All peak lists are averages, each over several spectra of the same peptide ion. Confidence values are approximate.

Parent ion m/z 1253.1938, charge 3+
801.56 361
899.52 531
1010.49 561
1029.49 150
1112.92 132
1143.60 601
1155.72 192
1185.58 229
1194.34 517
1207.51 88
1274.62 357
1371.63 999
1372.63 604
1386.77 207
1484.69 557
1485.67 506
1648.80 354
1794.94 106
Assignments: 1371.63: y(11)+, 1372.63: y(11)+ 13C, 1010.49: y(8)-NH3+, 1484.69: y(12)+, 899.52: y(7)+, 1194.34: b(20)++, 1485.67: y(12)+ 13C, 801.56: y(7)-H3PO4+, 1274.62: b(11)+, 1386.77: y(12)-H3PO4+, 1029.49: b(9)-NH3+, 1794.94: y(14)+
Candidate sequences:
- DYLSEAHTENNNELDSMFYIMNVQNELS(ph)DNK (tentative)

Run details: Taxon: Plasmodium falciparum. The data were collected using CID fragmentation. MS2 resolution: low (0.5 m/z tolerance).